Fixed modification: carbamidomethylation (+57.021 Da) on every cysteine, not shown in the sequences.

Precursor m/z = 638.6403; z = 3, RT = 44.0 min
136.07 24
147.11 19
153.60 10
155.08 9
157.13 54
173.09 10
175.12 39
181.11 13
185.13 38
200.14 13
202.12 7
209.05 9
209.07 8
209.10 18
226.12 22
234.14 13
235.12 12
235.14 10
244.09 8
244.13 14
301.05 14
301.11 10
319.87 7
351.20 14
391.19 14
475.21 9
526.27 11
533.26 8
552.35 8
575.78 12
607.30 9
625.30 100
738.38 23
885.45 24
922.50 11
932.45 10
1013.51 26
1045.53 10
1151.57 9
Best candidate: LAEEGTYHQFIPHTDR (prob. 0.99)
Modified residues: none
Formula: C85H124N24O27
Theoretical neutral mass: 1912.9068 Da
Mass error: -4.0 ppm
Matched intensity: 57%
Bonds covered: 8 of 15
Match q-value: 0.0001
Assignments:
immonium Y: 136.07
a2: 157.13
y1: 175.12
b2: 185.13
int. PH: 235.12
y3: 391.19
int. HQFI: 526.27
y9++: 575.78
y5-H2O: 607.30
y5: 625.30
y6: 738.38
y7: 885.45
y8: 1013.51

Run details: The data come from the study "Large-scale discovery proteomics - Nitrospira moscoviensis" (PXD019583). The sample was taken from Nitrospira moscoviensis. Sample details: run type: fraction series; strain: M-1; genome: NZ_CP011801.1; material: cells; medium: NOB mineral salts medium with nitrite; setting: membrane bioreactor, steady state; extract: soluble protein fraction, high pH reversed-phase fractionated; fraction: high pH fraction 4. Digest: trypsin. Acquisition was done on Q Exactive.